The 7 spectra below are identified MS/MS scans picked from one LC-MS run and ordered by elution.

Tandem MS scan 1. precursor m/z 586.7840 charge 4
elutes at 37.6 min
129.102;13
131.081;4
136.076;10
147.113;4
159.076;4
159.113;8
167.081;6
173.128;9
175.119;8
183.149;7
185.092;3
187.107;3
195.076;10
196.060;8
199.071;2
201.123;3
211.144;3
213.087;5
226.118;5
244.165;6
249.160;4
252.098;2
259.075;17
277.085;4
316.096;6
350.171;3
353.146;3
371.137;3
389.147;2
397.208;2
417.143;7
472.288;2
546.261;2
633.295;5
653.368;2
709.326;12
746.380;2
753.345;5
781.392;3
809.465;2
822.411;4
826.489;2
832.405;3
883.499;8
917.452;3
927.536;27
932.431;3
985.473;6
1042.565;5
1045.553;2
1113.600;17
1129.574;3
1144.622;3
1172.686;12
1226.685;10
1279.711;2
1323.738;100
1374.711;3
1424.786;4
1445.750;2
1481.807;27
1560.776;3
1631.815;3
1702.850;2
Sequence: ESEPQAAADATEVKESAEEKPK (0.90)
Mods: none | Error: -0.4 ppm
What each peak is:
129.10  y1-H2O
147.11  y1
199.07  b2-H2O
244.17  y2
917.45  y8
1045.55  y9
1144.62  y10
1374.71  y12
1445.75  y13
1560.78  y14
1631.82  y15
1702.85  y16
Likely interfering peptide: EM[Oxidation]GTPLADTPTRPVTR/3 at m/z 586.63, with y1 175.12, b2 277.09, y4 472.29, y7 826.49, y8 927.54, y9 1042.57, y10 1113.60, y11 1226.69, y12 1323.74, y13 1424.79, y14 1481.81

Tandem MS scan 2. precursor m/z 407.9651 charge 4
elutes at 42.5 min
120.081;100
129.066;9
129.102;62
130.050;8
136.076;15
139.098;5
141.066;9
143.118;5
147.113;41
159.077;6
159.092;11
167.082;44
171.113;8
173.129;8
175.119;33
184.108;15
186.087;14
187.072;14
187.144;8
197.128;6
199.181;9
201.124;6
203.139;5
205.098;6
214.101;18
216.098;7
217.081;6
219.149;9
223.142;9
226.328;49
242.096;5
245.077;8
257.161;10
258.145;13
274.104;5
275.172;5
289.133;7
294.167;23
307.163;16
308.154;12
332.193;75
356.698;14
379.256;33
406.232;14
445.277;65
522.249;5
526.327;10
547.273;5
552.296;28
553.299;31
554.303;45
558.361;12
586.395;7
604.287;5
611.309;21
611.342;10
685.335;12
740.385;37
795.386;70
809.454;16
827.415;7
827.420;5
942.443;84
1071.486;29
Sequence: RHIFGESDELIGQK (0.99)
Mods: none | Error: -0.3 ppm
What each peak is:
120.08  imm. F
129.10  y1-H2O
143.12  int(IG-CO)
147.11  y1
159.08  int(GE-CO)
171.11  int(IG)
186.09  int(GQ)
187.07  int(GE)
205.10  int(FG)
217.08  int(ES)
223.14  y4²⁺
245.08  int(DE)
257.16  y2-H2O
258.15  y2-NH3
274.10  int(GES)
275.17  y2
294.17  b2
332.19  y3
379.26  a3
445.28  y4
558.36  y5
611.34  b5
740.39  b6
827.42  b7
942.44  b8
1071.49  b9

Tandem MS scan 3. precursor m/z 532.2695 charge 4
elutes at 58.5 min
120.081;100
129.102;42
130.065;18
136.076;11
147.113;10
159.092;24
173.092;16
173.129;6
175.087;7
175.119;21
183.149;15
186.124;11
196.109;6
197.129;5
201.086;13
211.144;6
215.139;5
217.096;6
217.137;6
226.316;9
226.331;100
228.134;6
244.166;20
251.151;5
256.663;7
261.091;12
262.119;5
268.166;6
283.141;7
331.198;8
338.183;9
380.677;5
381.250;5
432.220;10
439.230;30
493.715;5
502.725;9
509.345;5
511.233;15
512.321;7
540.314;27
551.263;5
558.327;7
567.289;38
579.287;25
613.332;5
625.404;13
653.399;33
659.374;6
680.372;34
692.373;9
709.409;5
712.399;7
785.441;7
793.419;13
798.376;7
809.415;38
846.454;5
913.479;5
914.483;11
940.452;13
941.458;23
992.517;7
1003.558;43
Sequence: FNGGGHINHSIFWTNLSPK (0.90)
Mods: none | Error: -0.2 ppm
What each peak is:
120.08  imm. F
129.10  y1-H2O
147.11  y1
159.09  imm. W
244.17  y2
262.12  b2
331.20  y3
502.73  b10-NH3²⁺
511.23  b10²⁺
540.31  y5-H2O
558.33  y5
659.37  y6
992.52  y8
Likely interfering peptide: SGKGPILMELQTYR/3 at m/z 531.62, with y1 175.12, y2 338.18, y3 439.23, y4 567.29, b7 653.40, y5 680.37, y6 809.42, b9 913.48, y7 940.45

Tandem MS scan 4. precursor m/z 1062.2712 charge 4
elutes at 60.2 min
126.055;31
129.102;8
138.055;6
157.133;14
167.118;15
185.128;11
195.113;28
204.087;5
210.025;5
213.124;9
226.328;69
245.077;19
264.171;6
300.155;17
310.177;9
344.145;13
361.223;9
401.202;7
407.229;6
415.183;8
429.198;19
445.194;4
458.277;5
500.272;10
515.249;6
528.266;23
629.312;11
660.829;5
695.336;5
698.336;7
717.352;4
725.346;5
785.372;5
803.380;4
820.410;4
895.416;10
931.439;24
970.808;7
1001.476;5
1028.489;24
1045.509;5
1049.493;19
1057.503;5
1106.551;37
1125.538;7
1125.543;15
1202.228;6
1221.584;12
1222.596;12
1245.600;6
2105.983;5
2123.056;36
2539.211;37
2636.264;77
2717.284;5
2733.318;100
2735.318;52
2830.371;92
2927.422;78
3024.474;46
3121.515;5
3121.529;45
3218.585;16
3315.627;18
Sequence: ALDEVTSSQPPPPPPPPPPAQEAQESAPRLDGEEVC[Carbamidomethyl]KEAK (0.90)
Mods: carbamidomethylation on C36 | Error: +0.5 ppm
What each peak is:
129.10  y1-H2O
157.13  a2
167.12  b2-H2O
185.13  b2
195.11  int(PP)
245.08  int(DE)
300.16  b3
344.15  int(DEV)
401.20  a4
415.18  int(LDGE)
429.20  b4
445.19  int(DEVT)
500.27  a5
528.27  b5
629.31  b6
698.34  b7-H2O
717.35  y12²⁺
785.37  b8-H2O
803.38  b8
931.44  b9
1028.49  b10
1049.49  y9
1125.54  b11
1221.58  y22²⁺
1222.60  b12
2539.21  y23
2636.26  y24
2733.32  y25
2830.37  y26
2927.42  y27
3024.47  y28
3121.53  y29
3218.59  y30
3315.63  y31

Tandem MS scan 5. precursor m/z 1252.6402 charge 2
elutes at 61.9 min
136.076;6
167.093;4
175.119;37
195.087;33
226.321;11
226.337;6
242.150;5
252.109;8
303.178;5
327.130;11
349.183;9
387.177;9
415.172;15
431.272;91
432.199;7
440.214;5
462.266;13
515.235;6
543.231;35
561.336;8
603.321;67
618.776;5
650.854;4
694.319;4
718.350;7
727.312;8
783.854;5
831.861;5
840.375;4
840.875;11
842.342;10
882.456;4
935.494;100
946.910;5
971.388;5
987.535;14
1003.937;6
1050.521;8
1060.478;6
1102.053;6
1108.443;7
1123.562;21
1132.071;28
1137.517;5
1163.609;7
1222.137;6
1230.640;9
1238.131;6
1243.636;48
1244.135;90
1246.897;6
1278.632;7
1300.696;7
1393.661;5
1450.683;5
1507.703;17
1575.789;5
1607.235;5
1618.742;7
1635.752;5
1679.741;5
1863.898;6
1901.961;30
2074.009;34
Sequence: AAVPSGASTGIYEALELRDGDKQR (0.90)
Mods: none | Error: -0.3 ppm
What each peak is:
136.08  imm. Y
175.12  y1
242.15  b3
303.18  y2
431.27  y3
603.32  y5
718.35  y6
987.54  y8
1123.56  y21-NH3²⁺
1132.07  y21²⁺
1243.64  precursor-H2O²⁺
1244.14  precursor-NH3²⁺
1300.70  y11
1575.79  y13-NH3
1901.96  b19
2074.01  b21
Likely interfering peptide: HGGYQPSDEHKTDLNPDNLQGGDDLDPNYVLSSR/3 at m/z 1251.90, with b2 195.09, b3 252.11, y3 349.18, b4 415.17, y4 462.27, b5 543.23, y5 561.34, b7 727.31, b8 842.34, y8 935.49, b9 971.39, y9 1050.52, b10 1108.44, y10 1163.61, y11 1278.63, y12 1393.66, y13 1450.68, y14 1507.70, y15 1635.75, b15 1679.74

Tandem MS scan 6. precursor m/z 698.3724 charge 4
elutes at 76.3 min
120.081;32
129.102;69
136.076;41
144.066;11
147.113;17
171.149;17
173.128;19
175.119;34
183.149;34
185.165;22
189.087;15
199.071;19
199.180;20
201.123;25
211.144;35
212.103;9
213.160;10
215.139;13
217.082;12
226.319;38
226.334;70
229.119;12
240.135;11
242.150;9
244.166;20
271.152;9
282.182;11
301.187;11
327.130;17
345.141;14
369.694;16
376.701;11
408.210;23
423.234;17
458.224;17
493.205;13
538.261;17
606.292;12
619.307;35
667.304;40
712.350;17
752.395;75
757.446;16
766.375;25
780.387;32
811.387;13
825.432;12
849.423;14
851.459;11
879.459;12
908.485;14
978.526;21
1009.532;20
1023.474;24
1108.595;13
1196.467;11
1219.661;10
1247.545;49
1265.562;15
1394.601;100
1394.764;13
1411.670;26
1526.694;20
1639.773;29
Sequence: DTQLITVDEKLDVTPLTGVPEEHIK (0.90)
Mods: none | Error: -3.4 ppm
What each peak is:
129.10  y1-H2O
147.11  y1
189.09  a2
199.07  b2-H2O
217.08  b2
327.13  b3-H2O
345.14  b3
376.70  y6²⁺
458.22  b4
752.40  y6
851.46  y7
908.49  y8
1009.53  y9
1219.66  y11

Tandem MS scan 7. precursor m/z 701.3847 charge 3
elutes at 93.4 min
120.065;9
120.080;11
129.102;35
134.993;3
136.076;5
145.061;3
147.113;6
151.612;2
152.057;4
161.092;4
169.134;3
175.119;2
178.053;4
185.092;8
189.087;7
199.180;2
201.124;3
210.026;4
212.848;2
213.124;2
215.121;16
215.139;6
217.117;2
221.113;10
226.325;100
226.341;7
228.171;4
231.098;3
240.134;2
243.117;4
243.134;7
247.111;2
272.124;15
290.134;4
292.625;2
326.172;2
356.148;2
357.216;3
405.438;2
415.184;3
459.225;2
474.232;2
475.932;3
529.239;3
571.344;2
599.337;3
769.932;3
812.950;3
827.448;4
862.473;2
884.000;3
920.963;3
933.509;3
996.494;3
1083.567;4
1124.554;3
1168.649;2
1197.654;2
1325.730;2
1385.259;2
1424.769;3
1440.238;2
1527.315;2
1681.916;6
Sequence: VKEEIIDAIRQELSGISTT (0.90)
Mods: none | Error: +2.7 ppm
What each peak is:
120.07  y1
221.11  y2
228.17  b2
290.13  y3-H2O
357.22  b3
571.34  a5
599.34  b5
812.95  b14²⁺
827.45  b7
1424.77  b12
1681.92  b15

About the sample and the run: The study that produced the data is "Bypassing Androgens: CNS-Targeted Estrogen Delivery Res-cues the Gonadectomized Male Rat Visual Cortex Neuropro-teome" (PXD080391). Source organism: Rattus norvegicus. Visual cortex homogenized in 8 M urea, reduced, alkylated, trypsin digested, C18 cleanup; nanoLC on PepMap Neo C18 with Orbitrap Exploris 480, positive mode, DDA (90 min gradient) and DIA (60 min, variable 8 m/z windows). Sample details: strain: Brown Norway; material: visual cortex. Enzymatic digestion was performed using trypsin. The mass spectrometer used for acquisition was Orbitrap Exploris 480.